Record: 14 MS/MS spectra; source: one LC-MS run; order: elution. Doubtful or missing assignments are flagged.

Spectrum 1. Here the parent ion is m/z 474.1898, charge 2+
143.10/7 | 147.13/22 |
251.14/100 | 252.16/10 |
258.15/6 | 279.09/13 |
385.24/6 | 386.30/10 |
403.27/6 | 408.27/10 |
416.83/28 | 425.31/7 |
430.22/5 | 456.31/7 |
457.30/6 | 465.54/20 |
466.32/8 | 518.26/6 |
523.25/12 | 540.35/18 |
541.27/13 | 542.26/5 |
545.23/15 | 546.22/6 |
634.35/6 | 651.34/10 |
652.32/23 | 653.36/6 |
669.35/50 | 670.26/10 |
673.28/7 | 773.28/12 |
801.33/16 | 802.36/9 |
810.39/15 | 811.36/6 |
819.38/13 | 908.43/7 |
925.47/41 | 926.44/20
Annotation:
147.13 y1
403.27 y3
540.35 y4
669.35 y5
416.83 y6 2+
279.09 b2
408.27 b3
545.23 b4
673.28 b5
801.33 b6
258.15 y2-NH3
385.24 y3-H2O
386.30 y3-NH3
523.25 y4-NH3
651.34 y5-H2O
652.32 y5-NH3
251.14 a2
773.28 a6
465.54 parent-H2O 2+
546.22 b4 iso1
653.36 y5-NH3 iso1
670.26 y5 iso1
802.36 b6 iso1
Ranking: {"DYEDQQK and a sodium ion in place of a proton (+21.982 Da), position not fixed by the fragments": "fairly confident"}
Observed mass: 946.365 Da

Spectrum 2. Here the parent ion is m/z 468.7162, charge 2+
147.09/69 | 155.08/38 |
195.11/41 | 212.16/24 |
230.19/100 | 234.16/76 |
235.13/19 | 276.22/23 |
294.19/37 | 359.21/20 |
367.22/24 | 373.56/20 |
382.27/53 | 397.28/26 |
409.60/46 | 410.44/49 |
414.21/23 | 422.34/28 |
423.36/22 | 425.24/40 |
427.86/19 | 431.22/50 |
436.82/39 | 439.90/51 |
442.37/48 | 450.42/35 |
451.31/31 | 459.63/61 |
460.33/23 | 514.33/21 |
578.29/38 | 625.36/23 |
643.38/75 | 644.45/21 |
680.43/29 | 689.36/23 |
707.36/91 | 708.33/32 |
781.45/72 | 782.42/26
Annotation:
147.09 y1
294.19 y2
431.22 y3
578.29 y4
707.36 y5
230.19 b2
359.21 b3
643.38 b5
276.22 y2-H2O
414.21 y3-NH3
689.36 y5-H2O
212.16 b2-H2O
625.36 b5-H2O
459.63 parent-H2O 2+
644.45 b5 iso1
708.33 y5 iso1
Ranking: {"TQEFHM[Oxidation]K": "confident"}
Error: +0.8 ppm | Bond coverage: 5 of 6 | Observed mass: 935.418 Da | Specificity: one end was not made by the enzyme

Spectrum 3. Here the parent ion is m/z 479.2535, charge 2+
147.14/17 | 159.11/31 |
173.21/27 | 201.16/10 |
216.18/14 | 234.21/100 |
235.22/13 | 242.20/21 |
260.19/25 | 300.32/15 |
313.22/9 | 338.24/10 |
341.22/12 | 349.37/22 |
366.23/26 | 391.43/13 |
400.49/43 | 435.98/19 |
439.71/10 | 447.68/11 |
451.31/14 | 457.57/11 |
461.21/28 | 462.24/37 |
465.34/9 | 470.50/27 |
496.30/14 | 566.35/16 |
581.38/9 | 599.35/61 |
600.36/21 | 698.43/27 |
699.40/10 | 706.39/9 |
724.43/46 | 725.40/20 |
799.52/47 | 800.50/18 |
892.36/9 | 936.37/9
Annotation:
147.14 y1
234.21 y2
462.24 y4
599.35 y5
300.32 y5 2+
698.43 y6
799.52 y7
400.49 y7 2+
435.98 y8 2+
159.11 b2
260.19 b3
496.30 b5
724.43 b7
216.18 y2-H2O
242.20 b3-H2O
341.22 b4-H2O
706.39 b7-H2O
581.38 y5-H2O or a6
470.50 parent-H2O 2+
600.36 y5 iso1
699.40 y6 iso1
725.40 b7 iso1
800.50 y7 iso1
Ranking: {"SATVHLDSK": "confident"}
Error: -0.3 ppm | Bond coverage: 7 of 8 | Observed mass: 956.492 Da | Specificity: one end was not made by the enzyme

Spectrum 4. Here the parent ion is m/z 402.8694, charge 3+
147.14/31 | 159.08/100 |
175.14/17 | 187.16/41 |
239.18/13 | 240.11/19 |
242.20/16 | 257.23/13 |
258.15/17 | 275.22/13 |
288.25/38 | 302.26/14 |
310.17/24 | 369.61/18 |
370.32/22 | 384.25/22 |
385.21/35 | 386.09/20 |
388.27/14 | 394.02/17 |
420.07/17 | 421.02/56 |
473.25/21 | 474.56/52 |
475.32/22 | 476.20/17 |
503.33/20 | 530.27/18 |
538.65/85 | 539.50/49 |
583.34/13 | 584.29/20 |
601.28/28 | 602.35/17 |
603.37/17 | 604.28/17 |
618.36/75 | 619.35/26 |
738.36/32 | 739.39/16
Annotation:
147.14 y1
310.17 y2
473.25 y3
601.28 y4
738.36 y5
369.61 y5 2+
242.20 b2
370.32 b3
584.29 y4-NH3
739.39 y5 iso1
Ranking: {"LQQVHQYM[Dioxidation]K": "fairly confident"}
Error: +0.1 ppm | Bond coverage: 7 of 8 | Observed mass: 1205.586 Da

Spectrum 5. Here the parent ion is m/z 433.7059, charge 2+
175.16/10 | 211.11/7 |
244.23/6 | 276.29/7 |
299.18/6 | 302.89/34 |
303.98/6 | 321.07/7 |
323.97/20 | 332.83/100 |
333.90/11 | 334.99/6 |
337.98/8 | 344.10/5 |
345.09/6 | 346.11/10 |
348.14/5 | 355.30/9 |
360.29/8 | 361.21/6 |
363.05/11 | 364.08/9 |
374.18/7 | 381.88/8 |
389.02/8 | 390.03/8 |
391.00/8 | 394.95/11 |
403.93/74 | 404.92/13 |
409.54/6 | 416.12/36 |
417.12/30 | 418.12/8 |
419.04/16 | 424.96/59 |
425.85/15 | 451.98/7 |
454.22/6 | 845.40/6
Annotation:
175.16 y1
332.83 y3
360.29 y6 2+
424.96 parent-H2O 2+
Ranking: {"M[Oxidation]EKESAR": "fairly confident"}
Error: +1.0 ppm | Bond coverage: 3 of 6 | Observed mass: 865.397 Da | Specificity: one end was not made by the enzyme

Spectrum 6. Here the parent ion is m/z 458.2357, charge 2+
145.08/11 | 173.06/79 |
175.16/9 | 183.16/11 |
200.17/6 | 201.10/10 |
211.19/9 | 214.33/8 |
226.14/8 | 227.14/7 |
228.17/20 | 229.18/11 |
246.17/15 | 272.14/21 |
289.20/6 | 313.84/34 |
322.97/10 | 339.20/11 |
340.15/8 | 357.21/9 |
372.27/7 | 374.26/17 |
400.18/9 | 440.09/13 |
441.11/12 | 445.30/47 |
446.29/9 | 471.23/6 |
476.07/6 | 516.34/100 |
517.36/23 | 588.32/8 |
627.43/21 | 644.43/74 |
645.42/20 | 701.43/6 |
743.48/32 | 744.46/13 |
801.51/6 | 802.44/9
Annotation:
175.16 y1
272.14 y2
228.17 b2
357.21 b3
644.43 b6
211.19 b2-NH3
339.20 b3-H2O
200.17 a2
645.42 b6 iso1
Ranking: {"RAESAEPR": "fairly confident"}
Error: -0.2 ppm | Bond coverage: 4 of 7 | Observed mass: 914.457 Da | Specificity: one end was not made by the enzyme

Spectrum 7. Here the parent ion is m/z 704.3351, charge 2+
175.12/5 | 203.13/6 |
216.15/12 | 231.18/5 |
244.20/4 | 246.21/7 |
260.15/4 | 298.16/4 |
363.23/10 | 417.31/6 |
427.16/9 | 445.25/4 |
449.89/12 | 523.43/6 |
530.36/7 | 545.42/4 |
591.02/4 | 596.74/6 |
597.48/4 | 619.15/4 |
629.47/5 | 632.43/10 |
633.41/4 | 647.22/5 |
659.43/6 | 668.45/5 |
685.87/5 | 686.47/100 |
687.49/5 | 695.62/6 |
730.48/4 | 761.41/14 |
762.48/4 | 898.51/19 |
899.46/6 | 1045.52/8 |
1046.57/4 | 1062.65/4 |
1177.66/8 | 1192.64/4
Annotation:
175.12 y1
246.21 y2
545.42 y5
632.43 y6
761.41 y7
898.51 y8
449.89 y8 2+
1045.52 y9
523.43 y9 2+
1192.64 y10
596.74 y10 2+
216.15 b2
363.23 b3
647.22 b5
629.47 b5-H2O
633.41 y6 iso1
762.48 y7 iso1
899.46 y8 iso1
1046.57 y9 iso1
Ranking: {"TNFFHESGLEAR": "confident"}
Error: -1.6 ppm | Bond coverage: 8 of 11 | Observed mass: 1406.656 Da | Specificity: one end was not made by the enzyme

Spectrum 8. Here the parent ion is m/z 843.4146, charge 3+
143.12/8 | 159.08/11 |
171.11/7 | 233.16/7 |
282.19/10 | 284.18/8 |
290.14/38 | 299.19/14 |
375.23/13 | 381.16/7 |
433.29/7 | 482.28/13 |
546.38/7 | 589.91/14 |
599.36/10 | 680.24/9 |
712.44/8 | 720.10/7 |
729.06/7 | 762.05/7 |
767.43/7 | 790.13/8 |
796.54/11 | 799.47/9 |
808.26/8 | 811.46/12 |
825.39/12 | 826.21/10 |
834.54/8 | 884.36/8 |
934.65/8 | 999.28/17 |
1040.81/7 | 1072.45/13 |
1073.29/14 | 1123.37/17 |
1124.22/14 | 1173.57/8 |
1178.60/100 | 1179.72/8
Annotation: none
Ranking: none found
Observed mass: 2527.222 Da

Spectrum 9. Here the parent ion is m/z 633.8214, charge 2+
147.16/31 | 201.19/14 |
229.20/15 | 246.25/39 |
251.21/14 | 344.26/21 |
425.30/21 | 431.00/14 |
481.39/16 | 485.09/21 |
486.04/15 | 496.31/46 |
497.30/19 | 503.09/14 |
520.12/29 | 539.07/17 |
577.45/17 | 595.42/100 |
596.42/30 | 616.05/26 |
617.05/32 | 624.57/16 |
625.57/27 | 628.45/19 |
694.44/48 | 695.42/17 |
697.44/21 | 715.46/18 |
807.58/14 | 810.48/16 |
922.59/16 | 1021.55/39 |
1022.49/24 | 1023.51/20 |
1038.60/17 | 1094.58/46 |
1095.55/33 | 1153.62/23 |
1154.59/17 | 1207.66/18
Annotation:
147.16 y1
246.25 y2
810.48 y6
1038.60 y8
520.12 y8 2+
1153.62 y9
577.45 y9 2+
229.20 b2
344.26 b3
1021.55 b8
201.19 a2
1022.49 b8 iso1
1154.59 y9 iso1
Ranking: {"IDDIWNLEVK + a sodium ion in place of a proton (+21.982 Da) (site open)": "fairly confident"}
Observed mass: 1265.628 Da

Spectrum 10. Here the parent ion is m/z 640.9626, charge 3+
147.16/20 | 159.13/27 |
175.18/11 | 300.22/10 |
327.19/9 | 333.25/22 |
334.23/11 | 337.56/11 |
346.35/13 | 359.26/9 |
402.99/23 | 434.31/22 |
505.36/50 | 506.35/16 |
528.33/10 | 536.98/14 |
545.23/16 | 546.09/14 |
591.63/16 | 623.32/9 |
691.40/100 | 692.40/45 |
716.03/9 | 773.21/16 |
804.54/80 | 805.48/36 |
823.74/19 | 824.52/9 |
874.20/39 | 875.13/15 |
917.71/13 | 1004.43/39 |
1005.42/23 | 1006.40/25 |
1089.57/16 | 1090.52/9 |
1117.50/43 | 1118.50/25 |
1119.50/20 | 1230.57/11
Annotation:
147.16 y1
333.25 y2
434.31 y3
505.36 y4
691.40 y5
346.35 y5 2+
804.54 y6
402.99 y6 2+
1089.57 y9
545.23 y9 2+
716.03 y12 2+
773.21 y13 2+
823.74 y14 2+
874.20 y15 2+
175.18 b2
1004.43 b10
1117.50 b11
1230.57 b12
359.26 b4-H2O
917.71 y16 2+ or y7
159.13 Imm-W
506.35 y4 iso1
692.40 y5 iso1
805.48 y6 iso1
1005.42 b10 iso1
1090.52 y9 iso1
1118.50 b11 iso1
Ranking: {"SSTTNGFDDGIIWATWK with a sodium ion in place of a proton (+21.982 Da); the site is not settled": "fairly confident"}
Observed mass: 1919.866 Da

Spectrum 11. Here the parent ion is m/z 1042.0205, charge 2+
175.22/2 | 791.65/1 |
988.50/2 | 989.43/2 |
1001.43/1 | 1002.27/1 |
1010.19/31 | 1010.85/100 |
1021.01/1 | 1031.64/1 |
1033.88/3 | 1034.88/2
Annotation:
175.22 y1
988.50 b8
1033.88 parent-NH3 2+
989.43 b8 iso1
Ranking: {"AFQPFFVELTM[Oxidation]PYSVIR and a sodium ion in place of a proton (+21.982 Da), position not fixed by the fragments": "doubtful"}
Observed mass: 2082.026 Da

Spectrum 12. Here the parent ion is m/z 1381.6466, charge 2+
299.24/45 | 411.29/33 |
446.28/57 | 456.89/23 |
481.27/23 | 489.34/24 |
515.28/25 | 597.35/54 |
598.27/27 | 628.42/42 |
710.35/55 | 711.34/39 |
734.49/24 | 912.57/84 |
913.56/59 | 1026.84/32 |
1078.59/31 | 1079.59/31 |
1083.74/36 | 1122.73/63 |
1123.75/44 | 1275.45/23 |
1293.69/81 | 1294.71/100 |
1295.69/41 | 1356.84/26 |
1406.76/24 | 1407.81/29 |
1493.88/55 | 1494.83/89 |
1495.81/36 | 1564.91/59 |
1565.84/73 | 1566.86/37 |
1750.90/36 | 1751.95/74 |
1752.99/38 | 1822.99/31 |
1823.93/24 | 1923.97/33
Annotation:
411.29 y3
734.49 y6
1078.59 y9
1293.69 y11
1406.76 y12
1493.88 y13
1564.91 y14
1750.90 y15
1026.84 y18 2+
299.24 b3
446.28 b4
Ranking: {"NALFC[+45.9877]LETAWASISQSQESHVYTK with an M+3 precursor": "fairly confident"}
Observed mass: 2761.279 Da (M+3 peak)

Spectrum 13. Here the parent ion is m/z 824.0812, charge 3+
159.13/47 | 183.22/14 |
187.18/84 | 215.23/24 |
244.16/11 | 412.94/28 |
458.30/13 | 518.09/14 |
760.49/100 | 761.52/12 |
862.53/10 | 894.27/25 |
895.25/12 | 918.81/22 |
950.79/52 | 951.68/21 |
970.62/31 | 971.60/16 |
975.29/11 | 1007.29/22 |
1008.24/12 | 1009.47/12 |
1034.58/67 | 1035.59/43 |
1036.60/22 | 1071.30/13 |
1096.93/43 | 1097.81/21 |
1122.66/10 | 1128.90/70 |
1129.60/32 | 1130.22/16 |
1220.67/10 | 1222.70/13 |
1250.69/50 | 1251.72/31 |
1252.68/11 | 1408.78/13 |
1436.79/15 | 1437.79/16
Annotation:
412.94 y6 2+
1034.58 y8
518.09 y8 2+
1220.67 y9
894.27 y14 2+
950.79 y15 2+
1007.29 y16 2+
1071.30 y17 2+
1128.90 y18 2+
215.23 b2
458.30 b4
1009.47 b9
1122.66 b10
1250.69 b11
1436.79 b12
187.18 a2
159.13 Imm-W
1035.59 y8 iso1
1251.72 b11 iso1
1437.79 b12 iso1
Ranking: {"TIDQILSSELQWPLPEM[Oxidation]YLR plus a sodium ion in place of a proton (+21.982 Da), site not determined": "fairly confident"}
Observed mass: 2469.222 Da

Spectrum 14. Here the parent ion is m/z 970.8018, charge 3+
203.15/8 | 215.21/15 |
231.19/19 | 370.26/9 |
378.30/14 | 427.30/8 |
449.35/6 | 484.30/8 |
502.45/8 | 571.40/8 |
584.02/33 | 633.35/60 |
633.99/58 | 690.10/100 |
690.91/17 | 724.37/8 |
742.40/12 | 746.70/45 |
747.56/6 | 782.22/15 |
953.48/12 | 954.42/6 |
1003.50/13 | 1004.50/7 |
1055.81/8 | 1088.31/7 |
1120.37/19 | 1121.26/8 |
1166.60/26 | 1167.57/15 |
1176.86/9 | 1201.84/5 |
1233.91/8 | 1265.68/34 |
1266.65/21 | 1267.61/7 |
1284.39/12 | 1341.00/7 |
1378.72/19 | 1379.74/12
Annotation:
1055.81 y17 2+
1120.37 y18 2+
1176.86 y19 2+
1233.91 y20 2+
1284.39 y21 2+
1341.00 y22 2+
231.19 b2
427.30 b4-H2O
203.15 a2
Ranking: {"TELTNIELLDDFDEYTM[Oxidation]TIQQVIK plus a sodium ion in place of a proton (+21.982 Da), site not determined": "doubtful"}
Observed mass: 2909.384 Da

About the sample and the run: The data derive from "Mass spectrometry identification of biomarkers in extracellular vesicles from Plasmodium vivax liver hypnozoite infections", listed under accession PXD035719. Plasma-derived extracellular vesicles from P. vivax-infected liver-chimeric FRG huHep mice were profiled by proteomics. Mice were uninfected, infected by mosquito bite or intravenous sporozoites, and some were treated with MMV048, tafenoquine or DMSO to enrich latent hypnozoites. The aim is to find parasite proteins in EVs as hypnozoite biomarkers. Recorded for this sample: material: plasma extracellular vesicles. The protease used was trypsin. Instrument and fragmentation method: Orbitrap Fusion Lumos, HCD. Fragment masses are of low resolution, good to about 0.5 m/z.